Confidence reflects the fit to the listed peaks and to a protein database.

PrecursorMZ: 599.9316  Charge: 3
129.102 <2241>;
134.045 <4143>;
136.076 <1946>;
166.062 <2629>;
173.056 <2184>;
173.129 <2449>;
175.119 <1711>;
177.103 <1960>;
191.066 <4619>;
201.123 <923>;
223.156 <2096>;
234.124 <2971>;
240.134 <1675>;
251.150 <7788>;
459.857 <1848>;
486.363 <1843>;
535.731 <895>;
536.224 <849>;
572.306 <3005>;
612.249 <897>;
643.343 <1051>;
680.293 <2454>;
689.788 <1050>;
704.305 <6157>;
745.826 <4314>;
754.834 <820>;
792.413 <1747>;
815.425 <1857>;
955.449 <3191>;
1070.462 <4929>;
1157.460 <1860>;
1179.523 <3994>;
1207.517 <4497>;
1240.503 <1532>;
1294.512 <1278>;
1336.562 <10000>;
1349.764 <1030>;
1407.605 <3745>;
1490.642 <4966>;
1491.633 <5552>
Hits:
1) LHGNRFDDDHEATVGN[Deamidated]	99%
Mods: deamidation on N16 | Share of listed intensity explained: 67% | Backbone bonds with an ion: 10 of 15 | Measured neutral mass: 1796.773 Da | Order not fixed by the main ion series: L1-H2, N4-D8
Assigned peaks:
134.045	y1
173.056	y2-H2O
173.129	internal-TV-CO
191.066	y2
201.123	internal-TV
223.156	a2
251.150	b2
535.731	b9^2
704.305	b12^2
745.826	b13-H2O^2
754.834	b13^2
955.449	b8
1070.462	b9
1179.523	a10
1207.517	b10
1336.562	b11
1407.605	b12
1490.642	y13
1491.633	b13-NH3

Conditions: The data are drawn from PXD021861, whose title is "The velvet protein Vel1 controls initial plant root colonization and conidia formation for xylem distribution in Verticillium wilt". Source organism: Verticillium dahliae JR2. The sample: strain: JR2; material: mycelium; medium: potato dextrose medium; time: 72 h growth; extract: GFP-Trap affinity pull-down. The proteins had been digested by trypsin. Recorded on Q Exactive HF. Note that fragments of known charge are reported as if singly charged.